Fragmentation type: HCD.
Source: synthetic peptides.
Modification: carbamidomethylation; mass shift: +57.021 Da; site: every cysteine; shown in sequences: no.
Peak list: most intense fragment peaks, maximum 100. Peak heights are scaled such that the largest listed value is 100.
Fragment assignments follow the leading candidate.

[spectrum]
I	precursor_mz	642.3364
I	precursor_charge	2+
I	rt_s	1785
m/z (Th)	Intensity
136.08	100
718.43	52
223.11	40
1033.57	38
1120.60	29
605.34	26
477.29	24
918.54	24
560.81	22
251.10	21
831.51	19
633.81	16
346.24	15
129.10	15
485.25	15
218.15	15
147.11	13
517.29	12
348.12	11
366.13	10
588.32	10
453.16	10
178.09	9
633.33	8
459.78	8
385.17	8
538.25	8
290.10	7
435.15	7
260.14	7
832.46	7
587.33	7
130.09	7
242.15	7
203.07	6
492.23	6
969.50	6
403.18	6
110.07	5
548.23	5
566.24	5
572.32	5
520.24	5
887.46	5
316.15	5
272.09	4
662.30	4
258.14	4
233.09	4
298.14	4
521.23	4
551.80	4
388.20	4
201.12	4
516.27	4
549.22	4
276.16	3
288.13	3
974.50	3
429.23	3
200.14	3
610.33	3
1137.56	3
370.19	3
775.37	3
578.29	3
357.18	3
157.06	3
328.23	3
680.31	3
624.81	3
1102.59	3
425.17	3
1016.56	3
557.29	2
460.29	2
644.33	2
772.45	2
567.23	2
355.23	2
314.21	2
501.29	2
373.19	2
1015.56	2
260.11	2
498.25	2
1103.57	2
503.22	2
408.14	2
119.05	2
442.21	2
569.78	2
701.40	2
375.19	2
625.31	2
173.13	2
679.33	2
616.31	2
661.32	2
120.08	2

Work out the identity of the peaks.
147.11 y1+; 218.15 y2+; 346.24 y3+; 477.29 y4+; 605.34 y5+; 718.43 y6+; 831.51 y7+; 918.54 y8+; 459.78 y8++; 1033.57 y9+; 517.29 y9++; 1120.60 y10+; 560.81 y10++; 251.10 b2+; 366.13 b3+; 453.16 b4+; 566.24 b5+; 679.33 b6+; 1137.56 b10+; 129.10 y1-H2O+; 130.09 y1-NH3+; 200.14 y2-H2O+; 201.12 y2-NH3+; 328.23 y3-H2O+; 588.32 y5-NH3+; 701.40 y6-NH3+; 1015.56 y9-H2O+; 1102.59 y10-H2O+; 1103.57 y10-NH3+; 551.80 y10-H2O++; 233.09 b2-H2O+; 348.12 b3-H2O+; 435.15 b4-H2O+; 548.23 b5-H2O+; 661.32 b6-H2O+; 223.11 a2+; 425.17 a4+; 538.25 a5+; 633.33 prec-H2O++; 203.07 int(SD); 242.15 int(LQ); 260.11 int(QM); 260.14 int(MK); 272.09 int(SDS-H2O); 290.10 int(SDS); 314.21 int(SLL); 316.15 int(DSL); 355.23 int(LLQ); 388.20 int(QMK); 403.18 int(SDSL); 429.23 int(DSLL); 501.29 int(LQMK); 136.08 imm. Y; 1016.56 y9-H2O+ iso1

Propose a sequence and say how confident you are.
#1 YSDSLLQMKAK: almost certain

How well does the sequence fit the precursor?
The calculated m/z equals 642.3368; accordingly, the error equals -0.7 ppm.